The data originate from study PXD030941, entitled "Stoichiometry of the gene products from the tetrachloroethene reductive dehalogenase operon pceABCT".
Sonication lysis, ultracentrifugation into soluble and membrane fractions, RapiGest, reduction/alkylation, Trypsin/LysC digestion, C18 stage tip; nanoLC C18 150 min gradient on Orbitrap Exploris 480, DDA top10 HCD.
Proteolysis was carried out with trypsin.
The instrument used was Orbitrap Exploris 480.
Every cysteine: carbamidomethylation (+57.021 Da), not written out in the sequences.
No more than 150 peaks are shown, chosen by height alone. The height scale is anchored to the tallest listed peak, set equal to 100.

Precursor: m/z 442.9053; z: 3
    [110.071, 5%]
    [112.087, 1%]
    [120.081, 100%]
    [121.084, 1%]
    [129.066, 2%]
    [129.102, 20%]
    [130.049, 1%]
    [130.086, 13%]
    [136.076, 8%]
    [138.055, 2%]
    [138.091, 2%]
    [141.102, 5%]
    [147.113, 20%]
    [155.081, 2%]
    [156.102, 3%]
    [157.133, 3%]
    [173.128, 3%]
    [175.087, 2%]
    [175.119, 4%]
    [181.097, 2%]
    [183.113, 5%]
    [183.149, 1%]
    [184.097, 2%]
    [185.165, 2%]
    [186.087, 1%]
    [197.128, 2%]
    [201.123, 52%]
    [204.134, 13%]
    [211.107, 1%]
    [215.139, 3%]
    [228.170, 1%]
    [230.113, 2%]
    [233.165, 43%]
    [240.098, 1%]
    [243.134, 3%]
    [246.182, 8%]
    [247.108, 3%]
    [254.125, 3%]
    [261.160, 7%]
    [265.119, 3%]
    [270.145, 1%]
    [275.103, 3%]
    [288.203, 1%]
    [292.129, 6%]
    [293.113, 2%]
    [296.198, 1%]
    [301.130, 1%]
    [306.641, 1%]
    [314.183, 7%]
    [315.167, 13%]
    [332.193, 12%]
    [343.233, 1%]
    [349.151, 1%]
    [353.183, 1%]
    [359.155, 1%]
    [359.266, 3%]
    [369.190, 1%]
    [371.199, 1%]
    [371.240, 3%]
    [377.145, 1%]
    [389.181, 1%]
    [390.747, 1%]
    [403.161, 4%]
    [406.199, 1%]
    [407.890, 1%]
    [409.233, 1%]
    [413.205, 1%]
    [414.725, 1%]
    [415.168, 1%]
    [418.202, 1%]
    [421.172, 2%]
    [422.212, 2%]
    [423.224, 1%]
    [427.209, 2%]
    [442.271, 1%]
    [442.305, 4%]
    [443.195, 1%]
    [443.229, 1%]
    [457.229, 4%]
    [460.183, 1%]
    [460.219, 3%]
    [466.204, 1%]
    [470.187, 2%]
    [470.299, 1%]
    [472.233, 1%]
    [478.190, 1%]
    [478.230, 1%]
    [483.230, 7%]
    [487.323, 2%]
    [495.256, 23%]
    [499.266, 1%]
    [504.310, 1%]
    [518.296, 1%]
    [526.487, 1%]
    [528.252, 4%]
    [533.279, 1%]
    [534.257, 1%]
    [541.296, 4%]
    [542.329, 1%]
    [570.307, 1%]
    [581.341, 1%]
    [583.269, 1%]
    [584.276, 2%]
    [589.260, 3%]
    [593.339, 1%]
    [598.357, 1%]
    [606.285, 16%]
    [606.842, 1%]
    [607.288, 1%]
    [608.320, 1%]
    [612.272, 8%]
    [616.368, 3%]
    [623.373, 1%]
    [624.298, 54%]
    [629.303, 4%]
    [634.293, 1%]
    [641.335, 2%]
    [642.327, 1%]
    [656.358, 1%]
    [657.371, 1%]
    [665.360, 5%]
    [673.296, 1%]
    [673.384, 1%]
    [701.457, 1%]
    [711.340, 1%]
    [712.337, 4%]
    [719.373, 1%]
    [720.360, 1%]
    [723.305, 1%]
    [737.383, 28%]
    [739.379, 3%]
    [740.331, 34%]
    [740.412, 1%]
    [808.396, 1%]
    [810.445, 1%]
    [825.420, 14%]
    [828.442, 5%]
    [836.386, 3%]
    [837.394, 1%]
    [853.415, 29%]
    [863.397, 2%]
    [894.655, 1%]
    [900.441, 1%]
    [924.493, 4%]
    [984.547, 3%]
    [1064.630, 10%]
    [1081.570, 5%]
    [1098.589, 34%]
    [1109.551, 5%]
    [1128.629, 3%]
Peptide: DLNRPDEQLVK
Confidence in the match: firm, 99%
Runners-up: n/a
Modified residues: none; Elemental formula: C56H95N17O20; Calculated monoisotopic mass: 1325.6939 Da; Error: +0.1 ppm; Bonds covered: 8 of 10; Measured neutral mass: 1325.694 Da; Order not fixed by the main ion series: D1-L2, P5-D6
Peaks accounted for: {"201.12": "a2", "1098.59": "y9", "147.11": "y1", "129.10": "y1-H2O", "130.09": "y1-NH3", "315.17": "a3", "246.18": "y2", "483.23": "int(NRPD)", "1081.57": "y9-NH3", "828.44": "y7", "616.37": "y5", "984.55": "y8", "359.27": "y3", "470.19": "int(PDEQ)", "487.32": "y4", "211.11": "b2-H2O", "470.30": "y4-NH3", "711.34": "b6", "112.09": "immonium R-NH3", "228.17": "y2-H2O", "583.27": "int(PDEQL)", "598.36": "y5-H2O", "499.27": "b4", "414.73": "y7^2+", "369.19": "int(RPD)"}